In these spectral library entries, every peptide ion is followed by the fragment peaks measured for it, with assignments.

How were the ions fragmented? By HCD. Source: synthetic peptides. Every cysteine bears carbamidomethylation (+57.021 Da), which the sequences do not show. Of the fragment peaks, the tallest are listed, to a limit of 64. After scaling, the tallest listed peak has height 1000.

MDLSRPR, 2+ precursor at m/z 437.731
	112.087 19 [R-NH3 immonium]
	129.102 26
	175.119 43 [y1]
	201.070 20
	201.123 27 [LS internal]
	219.080 38 [a2]
	247.075 125 [b2]
	255.145 10 [y2-NH3]
	258.156 24 [y4²⁺]
	272.171 90 [y2]
	305.693 23 [y5-H2O²⁺]
	306.185 26 [y5-NH3²⁺]
	314.698 1000 [y5²⁺]
	360.158 19 [b3]
	363.697 21 [y6-NH3²⁺]
	372.212 63 [y6²⁺]
	398.218 31
	405.270 10
	411.249 18 [y3-NH3]
	416.721 18
	420.214 10
	420.708 10
	422.729 14
	428.281 10
	428.727 119 [p-H2O²⁺]
	429.223 122 [p-NH3²⁺]
	498.279 101 [y4-NH3]
	515.304 40 [y4]
	603.294 55 [b5]
	611.362 95 [y5-NH3]
	628.389 36 [y5]
	633.306 13
	683.387 11
	700.344 22 [b6]
	718.356 51
	726.389 118 [y6-NH3]
	743.414 40 [y6]
Match confidence: 0.99

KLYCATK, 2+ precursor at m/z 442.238
	102.054 33
	110.071 61
	112.075 55
	112.086 50
	115.086 46
	120.081 324
	126.091 198
	128.070 37
	129.102 1000 [y1-H2O]
	130.086 236 [y1-NH3]
	136.076 175 [Y immonium]
	143.117 54
	147.113 284 [y1]
	162.090 53
	175.119 236
	186.123 67
	197.163 53
	207.113 33
	212.103 38
	230.149 32 [y2-H2O]
	240.133 38
	242.184 43 [b2]
	244.165 47
	248.160 54 [y2]
	256.202 155
	272.170 41
	283.143 85 [b4²⁺]
	307.143 110
	319.197 41 [y3]
	324.100 44
	333.124 47 [CAT internal]
	338.181 46
	363.821 128
	373.180 43
	395.135 45 [YCA internal]
	400.716 49
	401.210 41
	406.233 45
	410.711 51
	412.717 36
	416.302 37
	419.719 51
	432.718 40
	433.219 65
	433.723 226 [p-NH3²⁺]
	479.226 79 [y4]
	542.861 46
	574.357 172
	599.249 88
	600.352 47
	627.916 50
	637.324 34
	642.291 284 [y5]
	671.347 96
	682.333 34
	700.375 36
	712.336 39
	720.352 40
	731.962 36
	737.409 106
	755.374 282 [y6]
	768.364 38
	785.390 145
	800.540 77
Match confidence: 0.99

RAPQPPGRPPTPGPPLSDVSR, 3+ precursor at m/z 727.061
	110.071 168
	112.087 177 [R-NH3 immonium]
	115.086 140
	120.081 91
	129.102 308
	136.075 158
	141.102 85 [AP-CO internal]
	155.081 121 [PG internal]
	157.108 189 [y1-H2O]
	158.092 101 [y1-NH3]
	169.097 91 [AP internal]
	175.118 568 [y1]
	183.124 367
	200.151 161 [a2]
	211.119 244 [b2-NH3]
	226.118 233 [PQ internal]
	228.144 183 [b2]
	245.123 166 [y2-NH3]
	252.134 79 [PPG internal]
	361.218 781 [y3]
	366.213 117
	391.205 173
	408.236 164 [PPGR internal]
	425.261 106 [a4]
	430.743 240 [b8²⁺]
	435.737 177 [y8²⁺]
	453.255 434 [b4]
	470.759 114 [b9-NH3²⁺]
	510.255 91 [PPLSD internal]
	556.309 79
	564.326 141
	578.323 122 [b11²⁺]
	646.848 78 [b13-NH3²⁺]
	655.359 375 [b13²⁺]
	660.353 185 [y13²⁺]
	704.379 103 [b7]
	706.712 78
	712.385 308
	721.060 99 [p-H2O³⁺]
	721.391 469 [p-NH3³⁺]
	773.408 170 [y7]
	795.457 85
	815.452 167
	815.937 109
	818.453 149
	841.948 85
	843.454 274 [b8-NH3]
	852.466 79 [b17²⁺]
	855.451 121 [y17-NH3²⁺]
	863.964 389 [y17²⁺]
	870.469 162 [y8]
	873.987 144
	887.969 104
	901.471 164 [b18-NH3²⁺]
	909.982 760 [b18²⁺]
	910.483 1000 [b18²⁺ iso1]
	927.485 136 [y9]
	959.482 108
	976.519 343 [y19²⁺]
	989.526 97
	1012.037 164 [y20²⁺]
	1024.543 450 [y10]
	1110.604 97
	1319.688 237 [y13]
Match confidence: 0.99

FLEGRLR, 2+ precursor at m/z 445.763
	112.086 46 [R-NH3 immonium]
	115.086 31
	120.081 528 [F immonium]
	129.102 69
	130.086 17
	143.081 18
	147.112 39
	175.102 16
	175.119 338 [y1]
	226.154 25
	233.165 1000 [a2]
	243.133 24 [LE internal]
	251.166 740 [y4²⁺]
	261.160 410 [b2]
	277.156 15
	288.203 82 [y2]
	294.181 101
	315.688 130 [y5²⁺]
	351.220 15
	363.716 56 [y6-NH3²⁺]
	372.230 298 [y6²⁺]
	374.223 158
	389.726 62
	390.203 57 [b3]
	400.238 20
	417.237 37
	423.269 28
	424.752 68
	428.243 99
	430.747 32
	436.761 272 [p-H2O²⁺]
	437.252 493 [p-NH3²⁺]
	443.151 35
	448.396 33
	454.264 52
	459.300 16
	474.267 39
	484.300 227 [y4-NH3]
	501.327 149 [y4]
	522.293 19
	536.240 16
	568.751 15
	570.331 59
	571.328 16
	588.345 64
	595.328 31
	596.333 48
	603.325 175 [b5]
	612.357 39 [y5-H2O]
	613.341 901 [y5-NH3]
	618.342 36
	630.368 419 [y5]
	650.360 33
	683.426 26
	688.414 115 [a6]
	716.411 166 [b6]
	726.425 220 [y6-NH3]
	733.432 20
	734.419 128
	743.451 89 [y6]
	747.448 54
	778.376 35
	833.483 16
	834.498 17
Match confidence: 0.95

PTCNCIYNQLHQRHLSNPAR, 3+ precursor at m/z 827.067
	110.071 330 [H immonium]
	129.102 795
	133.043 296 [C(cam) immonium]
	136.076 210 [Y immonium]
	140.071 276
	147.411 200
	171.113 500 [a2]
	175.119 666 [y1]
	179.048 106
	199.107 218 [b2]
	227.100 249
	243.403 178
	253.076 179
	261.124 223
	275.081 313 [CN internal]
	281.069 285
	326.180 215 [y3-NH3]
	343.209 251 [y3]
	382.119 204
	390.093 207
	427.717 191
	439.136 177
	456.881 177
	654.328 193
	679.297 178
	716.349 190
	728.885 267
	737.826 189
	777.404 211 [y7-NH3]
	785.919 429 [y13²⁺]
	793.353 189
	794.416 460 [y7]
	794.925 511
	863.888 190
	867.450 921 [y14²⁺]
	923.992 484 [y15²⁺]
	962.475 272
	964.436 168
	977.493 184
	1003.999 709 [y16²⁺]
	1006.032 176
	1031.486 165
	1036.350 184
	1042.502 194
	1044.515 184
	1052.507 206 [y17-NH3²⁺]
	1053.024 236
	1061.025 568 [y17²⁺]
	1067.027 283
	1129.757 225
	1132.531 347 [y18-NH3²⁺]
	1141.044 645 [y18²⁺]
	1141.538 1000 [y18²⁺ iso1]
	1142.019 181
	1152.048 186
	1183.563 297
	1191.575 449 [y19²⁺]
	1192.074 804 [y19²⁺ iso1]
	1197.050 205
	1282.118 172
	1362.067 231
	1476.255 168
	1886.368 177
	1965.852 175
Match confidence: 0.99